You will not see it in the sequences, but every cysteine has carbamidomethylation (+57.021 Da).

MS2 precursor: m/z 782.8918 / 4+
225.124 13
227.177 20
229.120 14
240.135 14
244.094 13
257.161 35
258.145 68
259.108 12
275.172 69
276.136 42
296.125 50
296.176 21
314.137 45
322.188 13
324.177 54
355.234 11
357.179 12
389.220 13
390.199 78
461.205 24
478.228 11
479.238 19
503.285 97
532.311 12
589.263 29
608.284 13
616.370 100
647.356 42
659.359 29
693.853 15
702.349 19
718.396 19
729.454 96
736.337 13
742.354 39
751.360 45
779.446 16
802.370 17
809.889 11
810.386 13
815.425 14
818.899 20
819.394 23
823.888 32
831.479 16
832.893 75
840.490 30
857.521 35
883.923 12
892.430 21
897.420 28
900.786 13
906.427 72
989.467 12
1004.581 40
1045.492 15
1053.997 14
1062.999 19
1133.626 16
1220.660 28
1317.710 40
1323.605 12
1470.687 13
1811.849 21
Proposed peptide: [+42.0106]-LWHEGHKDIVEDYFPSEFQLILDQK
Chance of being right: 0.75
Also possible: none of these [0.25]
Neutral mass: 3127.538 Da
Labelled peaks:
225.124 13 none
227.177 20 LI internal
229.120 14 DI internal
240.135 14 none
244.094 13 DQ internal
257.161 35 y2-H2O+
258.145 68 y2-NH3+
259.108 12 none
275.172 69 y2+
276.136 42 FQ internal
296.125 50 PSE-H2O internal
296.176 21 none
314.137 45 PSE internal
322.188 13 none
324.177 54 none
355.234 11 QLI internal
357.179 12 LDQ internal
389.220 13 FQL internal
390.199 78 y3+
461.205 24 FPSE internal
478.228 11 none
479.238 19 b3+
503.285 97 y4+
532.311 12 none
589.263 29 PSEFQ internal
608.284 13 b4+
616.370 100 y5+
647.356 42 none
659.359 29 y11++
693.853 15 b11++
702.349 19 PSEFQL internal
718.396 19 none
729.454 96 y6+
736.337 13 none
742.354 39 b12-H2O++
751.360 45 b12++
779.446 16 none
802.370 17 b6+
809.889 11 none
810.386 13 none
815.425 14 none
818.899 20 none
819.394 23 none
823.888 32 b13-H2O++
831.479 16 none
832.893 75 b13++
840.490 30 y7-NH3+
857.521 35 y7+
883.923 12 none
892.430 21 none
897.420 28 b14-H2O++
900.786 13 none
906.427 72 b14++
989.467 12 b16-H2O++
1004.581 40 y8+
1045.492 15 b8+
1053.997 14 none
1062.999 19 b17++
1133.626 16 y9+
1220.660 28 y10+
1317.710 40 y11+
1323.605 12 none
1470.687 13 none
1811.849 21 b14+

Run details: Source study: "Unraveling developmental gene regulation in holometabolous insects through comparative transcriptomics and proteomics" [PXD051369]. The sample material stems from Bombyx mori. Conditions of this sample: material: whole animal; time: pupa, day 3 post-pupation; stage: pupa. Digested with trypsin. Acquisition: HCD on Orbitrap Exploris 480.